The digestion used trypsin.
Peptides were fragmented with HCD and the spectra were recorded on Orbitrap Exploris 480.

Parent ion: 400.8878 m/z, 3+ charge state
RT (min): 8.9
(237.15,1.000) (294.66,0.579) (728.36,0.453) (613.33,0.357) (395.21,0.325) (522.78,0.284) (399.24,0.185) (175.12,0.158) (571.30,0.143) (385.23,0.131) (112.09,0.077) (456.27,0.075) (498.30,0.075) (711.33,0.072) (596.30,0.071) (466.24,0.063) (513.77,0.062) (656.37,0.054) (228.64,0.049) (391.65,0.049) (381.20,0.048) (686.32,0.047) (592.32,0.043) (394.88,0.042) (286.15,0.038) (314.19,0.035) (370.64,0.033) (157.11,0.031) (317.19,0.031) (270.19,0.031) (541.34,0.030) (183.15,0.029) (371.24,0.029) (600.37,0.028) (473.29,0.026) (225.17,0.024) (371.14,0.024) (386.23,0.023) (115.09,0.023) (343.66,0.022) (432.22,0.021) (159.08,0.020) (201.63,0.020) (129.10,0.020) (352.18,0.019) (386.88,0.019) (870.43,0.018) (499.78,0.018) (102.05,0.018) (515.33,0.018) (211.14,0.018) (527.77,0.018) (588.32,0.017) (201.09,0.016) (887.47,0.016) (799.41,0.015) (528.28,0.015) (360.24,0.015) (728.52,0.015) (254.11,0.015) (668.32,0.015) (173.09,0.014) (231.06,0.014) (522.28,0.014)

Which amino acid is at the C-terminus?
It is arginine (R).

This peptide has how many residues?
It has 10 residues.

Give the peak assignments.
mz,ion
237.15,y4++
294.66,y5++
728.36,b6
613.33,b5
395.21,precursor-NH3+++
522.78,y9++
399.24,b3
175.12,y1
571.30,y5-NH3
385.23,y3-NH3
112.09,immonium R-NH3
456.27,y4-NH3
498.30,b4
711.33,b6-NH3
596.30,b5-NH3
466.24,y8++
513.77,b9++
228.64,y4-NH3++
686.32,y6-NH3
394.88,precursor-H2O+++
286.15,y5-NH3++
314.19,y2-NH3
157.11,y1-H2O
270.19,b2
371.24,a3
473.29,y4
343.66,y6-NH3++
201.63,y3++
352.18,y6++
870.43,b8
102.05,immonium E
588.32,y5
231.06,internal DD

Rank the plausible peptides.
RLEVDDAARR
Match confidence: 99%

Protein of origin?
Archaeal glutamate synthase [NADPH] (gltB, Q6M137, Methanococcus maripaludis), residues 447 to 456.

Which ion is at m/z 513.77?
m/z 513.77: b9++, the first 9 residues (RLEVDDAAR), charge 2+.